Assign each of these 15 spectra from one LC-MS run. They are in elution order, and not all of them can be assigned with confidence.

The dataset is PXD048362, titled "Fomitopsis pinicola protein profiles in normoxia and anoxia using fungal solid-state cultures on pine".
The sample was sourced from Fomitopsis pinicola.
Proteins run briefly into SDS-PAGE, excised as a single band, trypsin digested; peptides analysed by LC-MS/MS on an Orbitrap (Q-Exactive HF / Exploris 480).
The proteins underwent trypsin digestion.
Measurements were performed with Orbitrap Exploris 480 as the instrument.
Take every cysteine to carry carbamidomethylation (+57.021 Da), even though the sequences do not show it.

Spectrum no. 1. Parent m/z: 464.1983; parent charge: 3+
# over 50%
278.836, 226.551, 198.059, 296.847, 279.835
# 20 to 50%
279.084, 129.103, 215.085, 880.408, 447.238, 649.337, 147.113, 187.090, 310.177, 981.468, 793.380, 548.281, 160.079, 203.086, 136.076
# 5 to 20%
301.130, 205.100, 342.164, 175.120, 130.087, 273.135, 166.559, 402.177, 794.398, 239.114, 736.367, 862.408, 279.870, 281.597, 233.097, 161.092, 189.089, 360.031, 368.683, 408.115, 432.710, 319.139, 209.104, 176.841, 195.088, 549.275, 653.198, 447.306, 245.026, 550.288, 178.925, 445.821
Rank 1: M(ox)MMTSGSTTHYK 60% / MM(ox)MTSGSTTHYK 35%
The fragments leave the site open.
Observed mass: 1389.573 Da
Marked peaks for the first candidate: 129.103 [y1-H2O], 130.087 [y1-NH3], 136.076 [Imm-Y], 147.113 [y1], 215.085 [b2-CH4SO], 279.084 [b2], 310.177 [y2], 368.683 [y6(2+)], 402.177 [internal THY], 447.238 [y3], 548.281 [y4], 649.337 [y5], 736.367 [y6], 793.380 [y7], 862.408 [y8-H2O], 880.408 [y8], 981.468 [y9]

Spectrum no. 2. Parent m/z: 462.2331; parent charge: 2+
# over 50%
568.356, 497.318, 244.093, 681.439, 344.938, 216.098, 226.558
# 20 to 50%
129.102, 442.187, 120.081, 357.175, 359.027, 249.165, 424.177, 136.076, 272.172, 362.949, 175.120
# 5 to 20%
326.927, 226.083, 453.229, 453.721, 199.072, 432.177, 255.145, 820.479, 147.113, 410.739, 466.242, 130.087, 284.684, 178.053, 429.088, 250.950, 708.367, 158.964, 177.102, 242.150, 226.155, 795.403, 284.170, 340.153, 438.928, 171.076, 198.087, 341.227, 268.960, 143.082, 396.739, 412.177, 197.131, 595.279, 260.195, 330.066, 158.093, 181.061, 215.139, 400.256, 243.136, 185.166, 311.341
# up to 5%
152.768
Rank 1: QSLEQYR 98%
Mods: none
Mass error: +0.9 ppm
Intensity explained: 16%
Cleavages seen: 5 of 6
Observed mass: 922.452 Da
Residues whose order the peaks leave open: Q5-Y6
Marked peaks: 136.076 [Imm-Y], 158.093 [y1-NH3], 175.120 [y1], 198.087 [b2-H2O], 199.072 [b2-NH3], 216.098 [b2], 453.229 [parent-H2O(2+)], 453.721 [parent-NH3(2+)], 466.242 [y3], 595.279 [y4], 708.367 [y5], 795.403 [y6]

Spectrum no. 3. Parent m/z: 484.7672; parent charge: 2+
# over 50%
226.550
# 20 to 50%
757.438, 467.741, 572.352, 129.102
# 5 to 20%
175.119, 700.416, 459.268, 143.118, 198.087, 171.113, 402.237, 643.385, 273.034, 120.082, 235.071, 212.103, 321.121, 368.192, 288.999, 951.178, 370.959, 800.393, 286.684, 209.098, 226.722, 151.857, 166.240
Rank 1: NPGGALGQVR 99%
Mods: none
Mass error: -0.1 ppm
Intensity explained: 31%
Cleavages seen: 6 of 9
Observed mass: 967.520 Da
Residues whose order the peaks leave open: N1-P2, G7-V9
Marked peaks: 175.119 [y1], 212.103 [b2], 286.684 [y5(2+)], 459.268 [y4], 572.352 [y5], 643.385 [y6], 700.416 [y7], 757.438 [y8]

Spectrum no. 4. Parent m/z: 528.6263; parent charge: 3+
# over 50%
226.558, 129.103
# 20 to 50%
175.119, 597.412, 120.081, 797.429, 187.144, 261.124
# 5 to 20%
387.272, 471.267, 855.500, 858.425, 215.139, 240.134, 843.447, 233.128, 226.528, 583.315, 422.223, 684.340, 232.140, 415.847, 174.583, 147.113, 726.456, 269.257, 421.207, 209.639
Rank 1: EKDDLKEEPIIVR 90%
Mods: none
Mass error: +0.3 ppm
Intensity explained: 27%
Cleavages seen: 5 of 12
Observed mass: 1582.857 Da
Residues whose order the peaks leave open: E1-K6, P9-I10, I11-V12
Marked peaks: 175.119 [y1], 240.134 [b2-H2O], 387.272 [y3], 421.207 [b7-NH3(2+)], 597.412 [y5], 726.456 [y6], 855.500 [y7], 858.425 [b7]

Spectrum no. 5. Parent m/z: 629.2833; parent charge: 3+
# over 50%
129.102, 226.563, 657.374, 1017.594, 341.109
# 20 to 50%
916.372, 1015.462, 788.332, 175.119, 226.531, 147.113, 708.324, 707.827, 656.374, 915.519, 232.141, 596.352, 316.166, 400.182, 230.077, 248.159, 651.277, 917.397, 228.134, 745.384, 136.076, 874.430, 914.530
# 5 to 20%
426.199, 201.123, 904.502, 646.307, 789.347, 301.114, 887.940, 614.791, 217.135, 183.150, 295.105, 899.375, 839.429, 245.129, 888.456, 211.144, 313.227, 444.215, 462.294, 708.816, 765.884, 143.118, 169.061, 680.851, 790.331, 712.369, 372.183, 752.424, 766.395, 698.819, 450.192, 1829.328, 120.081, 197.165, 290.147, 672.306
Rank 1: EGGDIADNVVQHTMEDR 99%
Mods: none
Mass error: +0.5 ppm
Intensity explained: 28%
Cleavages seen: 8 of 16
Observed mass: 1884.828 Da
Residues whose order the peaks leave open: E1-I5, N8-V9, V10-Q11, T13-E15
Marked peaks: 169.061 [b2-H2O], 175.119 [y1], 230.077 [internal GGD], 290.147 [y2], 301.114 [internal ADN], 341.109 [b4-H2O], 400.182 [internal ADNV], 450.192 [y7-NH3(2+)], 614.791 [y10(2+)], 651.277 [y5], 672.306 [y11(2+)], 698.819 [y12-H2O(2+)], 707.827 [y12(2+)], 708.324 [y12(2+) M+1], 788.332 [y6], 790.331 [b15-NH3(2+)], 899.375 [y7-NH3], 1015.462 [y8]

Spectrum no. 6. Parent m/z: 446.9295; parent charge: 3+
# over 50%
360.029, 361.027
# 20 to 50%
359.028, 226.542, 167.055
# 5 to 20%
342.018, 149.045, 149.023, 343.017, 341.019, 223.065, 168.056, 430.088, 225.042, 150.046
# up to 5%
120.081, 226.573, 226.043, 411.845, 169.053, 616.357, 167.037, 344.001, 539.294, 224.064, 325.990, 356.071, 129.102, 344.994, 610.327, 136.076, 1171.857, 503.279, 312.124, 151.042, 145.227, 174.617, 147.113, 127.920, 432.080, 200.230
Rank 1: GRPLDAIIEQVK 90%
Mods: none
Mass error: -0.0 ppm
Intensity explained: 3%
Cleavages seen: 5 of 11
Observed mass: 1337.767 Da
Residues whose order the peaks leave open: G1-D5, E9-V11
Marked peaks: 129.102 [y1-H2O], 147.113 [y1], 503.279 [y4], 539.294 [b5], 610.327 [b6], 616.357 [y5]

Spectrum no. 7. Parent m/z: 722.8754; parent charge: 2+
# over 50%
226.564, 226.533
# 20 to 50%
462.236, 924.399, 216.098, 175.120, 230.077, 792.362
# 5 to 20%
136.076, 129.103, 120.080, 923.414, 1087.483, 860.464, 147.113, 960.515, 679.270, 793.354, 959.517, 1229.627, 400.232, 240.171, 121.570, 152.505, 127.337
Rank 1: SQGNVVEVAVWEK 90%
Mods: none
Mass error: +0.3 ppm
Intensity explained: 24%
Cleavages seen: 5 of 12
Observed mass: 1443.736 Da
Residues whose order the peaks leave open: S1-Q2, G3-V5, E7-V10, W11-E12
Marked peaks: 129.103 [y1-H2O], 147.113 [y1], 216.098 [b2], 462.236 [y3], 860.464 [y7], 959.517 [y8], 960.515 [y8 M+1]

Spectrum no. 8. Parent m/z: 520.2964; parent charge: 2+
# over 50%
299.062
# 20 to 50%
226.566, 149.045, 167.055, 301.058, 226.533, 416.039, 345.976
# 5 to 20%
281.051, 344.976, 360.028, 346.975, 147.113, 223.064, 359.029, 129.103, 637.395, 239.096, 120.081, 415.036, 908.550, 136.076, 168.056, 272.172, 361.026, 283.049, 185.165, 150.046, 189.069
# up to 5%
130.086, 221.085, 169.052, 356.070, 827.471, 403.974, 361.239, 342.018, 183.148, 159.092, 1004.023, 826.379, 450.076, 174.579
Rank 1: MGTLYLTIK 90%
Mods: none
Mass error: -0.1 ppm
Intensity explained: 10%
Cleavages seen: 5 of 8
Observed mass: 1038.578 Da
Residues whose order the peaks leave open: T3-L4, Y5-L6, T7-I8
Marked peaks: 129.103 [y1-H2O], 130.086 [y1-NH3], 136.076 [Imm-Y], 147.113 [y1], 189.069 [b2], 361.239 [y3], 637.395 [y5], 908.550 [y8]

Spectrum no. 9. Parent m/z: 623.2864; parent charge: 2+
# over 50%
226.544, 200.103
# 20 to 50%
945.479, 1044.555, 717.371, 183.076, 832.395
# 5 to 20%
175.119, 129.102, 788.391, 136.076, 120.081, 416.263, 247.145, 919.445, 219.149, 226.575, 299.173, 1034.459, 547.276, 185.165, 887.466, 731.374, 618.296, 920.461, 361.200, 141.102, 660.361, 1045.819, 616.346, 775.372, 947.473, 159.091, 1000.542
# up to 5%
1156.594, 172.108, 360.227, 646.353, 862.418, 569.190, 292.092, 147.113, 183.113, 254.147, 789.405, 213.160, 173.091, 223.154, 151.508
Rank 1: NPDGSDIWWR 90%
Mods: none
Mass error: +0.7 ppm
Intensity explained: 12%
Cleavages seen: 7 of 9
Observed mass: 1244.558 Da
Residues whose order the peaks leave open: N1-P2, S5-D6
Marked peaks: 159.091 [Imm-W], 175.119 [y1], 361.200 [y2], 547.276 [y3], 569.190 [b6-NH3], 660.361 [y4], 862.418 [y6], 919.445 [y7], 1034.459 [y8]
Probable second peptide in the scan: AQVLDWDLQR (2+, m/z 622.33): 200.103 [b2], 299.173 [b3], 416.263 [y3], 717.371 [y5], 832.395 [y6], 945.479 [y7]

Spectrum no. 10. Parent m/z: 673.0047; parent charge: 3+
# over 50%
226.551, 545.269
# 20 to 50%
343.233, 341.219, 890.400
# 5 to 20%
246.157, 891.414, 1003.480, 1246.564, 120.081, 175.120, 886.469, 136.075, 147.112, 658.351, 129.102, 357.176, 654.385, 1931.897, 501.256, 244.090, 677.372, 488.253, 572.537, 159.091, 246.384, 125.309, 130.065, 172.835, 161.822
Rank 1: ASDARPYEIQDLLPSDAR 90%
Mods: none
Mass error: +0.5 ppm
Intensity explained: 38%
Cleavages seen: 8 of 17
Observed mass: 2015.992 Da
Residues whose order the peaks leave open: A1-E8, P14-D16
Marked peaks: 136.075 [Imm-Y], 175.120 [y1], 246.157 [y2], 357.176 [internal IQD], 545.269 [y5], 658.351 [y6], 886.469 [y8], 890.400 [b8], 1003.480 [b9], 1246.564 [b11]

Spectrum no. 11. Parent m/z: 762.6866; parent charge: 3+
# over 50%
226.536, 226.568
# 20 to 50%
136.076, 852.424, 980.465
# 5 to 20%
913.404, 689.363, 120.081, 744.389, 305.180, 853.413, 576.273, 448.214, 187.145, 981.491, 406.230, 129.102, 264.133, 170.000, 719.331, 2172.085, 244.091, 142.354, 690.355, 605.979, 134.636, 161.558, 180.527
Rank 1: VNAANEANEYMVQYIQGSER 90%
Mods: none
Mass error: -0.1 ppm
Intensity explained: 28%
Cleavages seen: 6 of 19
Observed mass: 2285.038 Da
Residues whose order the peaks leave open: V1-E9, Y10-V12, G17-R20
Marked peaks: 136.076 [Imm-Y], 448.214 [y4], 576.273 [y5], 689.363 [y6], 852.424 [y7], 913.404 [b9], 980.465 [y8]

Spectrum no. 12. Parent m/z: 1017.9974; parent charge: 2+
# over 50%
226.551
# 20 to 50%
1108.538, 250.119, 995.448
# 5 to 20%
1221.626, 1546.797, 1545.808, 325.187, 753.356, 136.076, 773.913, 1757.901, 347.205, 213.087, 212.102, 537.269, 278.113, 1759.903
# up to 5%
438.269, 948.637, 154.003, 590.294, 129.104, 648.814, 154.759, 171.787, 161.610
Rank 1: NYPDPNLIINQYGADATR 90%
Mods: none
Mass error: -0.2 ppm
Intensity explained: 53%
Cleavages seen: 8 of 17
Observed mass: 2033.980 Da
Residues whose order the peaks leave open: N1-Y2, P3-D4, P5-L7, N10-Q11, G13-D15, A16-R18
Marked peaks: 136.076 [Imm-Y], 212.102 [internal PN], 213.087 [internal PD], 250.119 [a2], 278.113 [b2], 325.187 [internal PNL], 347.205 [y3], 438.269 [internal PNLI], 537.269 [internal PDPNL], 590.294 [y6], 753.356 [y7], 995.448 [y9], 1108.538 [y10], 1221.626 [y11], 1545.808 [y14], 1757.901 [y16]

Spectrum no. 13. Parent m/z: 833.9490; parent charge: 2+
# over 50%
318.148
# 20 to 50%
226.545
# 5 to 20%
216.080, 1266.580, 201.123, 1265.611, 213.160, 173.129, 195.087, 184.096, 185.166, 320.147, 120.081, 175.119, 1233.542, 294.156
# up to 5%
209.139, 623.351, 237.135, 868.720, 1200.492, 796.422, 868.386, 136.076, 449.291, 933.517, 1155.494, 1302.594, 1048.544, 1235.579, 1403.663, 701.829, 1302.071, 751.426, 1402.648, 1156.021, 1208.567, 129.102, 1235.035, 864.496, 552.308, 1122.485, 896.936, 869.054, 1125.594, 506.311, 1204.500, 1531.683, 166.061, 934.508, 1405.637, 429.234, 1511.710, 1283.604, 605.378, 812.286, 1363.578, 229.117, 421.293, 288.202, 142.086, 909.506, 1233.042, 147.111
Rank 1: TVIDIDTLGTYNTIK 90%
Mods: none
Mass error: +0.6 ppm
Intensity explained: 10%
Cleavages seen: 6 of 14
Observed mass: 1665.883 Da
Residues whose order the peaks leave open: T1-V2, I3-D4, D6-T7, G9-I14
Marked peaks: 129.102 [y1-H2O], 136.076 [Imm-Y], 147.111 [y1], 173.129 [a2], 201.123 [b2], 429.234 [b4], 796.422 [y7], 909.506 [y8], 1125.594 [y10]

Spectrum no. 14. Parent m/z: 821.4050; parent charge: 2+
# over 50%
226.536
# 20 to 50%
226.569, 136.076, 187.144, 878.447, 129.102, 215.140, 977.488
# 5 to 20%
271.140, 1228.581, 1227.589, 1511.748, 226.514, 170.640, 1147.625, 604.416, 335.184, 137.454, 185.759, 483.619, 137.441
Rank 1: ITAESYVAETMDALK 60%
Observed mass: 1640.795 Da
Marked peaks: 129.102 [y1-H2O], 136.076 [Imm-Y], 187.144 [a2], 215.140 [b2], 977.488 [y9], 1227.589 [y11], 1228.581 [y11 M+1]

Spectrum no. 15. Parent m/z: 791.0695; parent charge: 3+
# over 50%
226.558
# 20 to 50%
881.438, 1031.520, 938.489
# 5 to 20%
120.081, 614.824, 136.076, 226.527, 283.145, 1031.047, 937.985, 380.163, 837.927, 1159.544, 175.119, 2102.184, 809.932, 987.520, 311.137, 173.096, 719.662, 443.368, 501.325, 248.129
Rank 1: FYSVISGFIEPGESLEDAVRR 90%
Mods: none
Mass error: +0.5 ppm
Intensity explained: 51%
Cleavages seen: 8 of 20
Observed mass: 2370.187 Da
Residues whose order the peaks leave open: F1-Y2, G7-E10, P11-D17, A18-R20
Marked peaks: 120.081 [Imm-F], 136.076 [Imm-Y], 175.119 [y1], 283.145 [a2], 311.137 [b2], 380.163 [b3-H2O], 501.325 [y4], 614.824 [y11(2+)], 837.927 [y15(2+)], 881.438 [y16(2+)], 937.985 [y17(2+)], 938.489 [y17(2+) M+1], 987.520 [y18(2+)], 1031.047 [y19(2+)]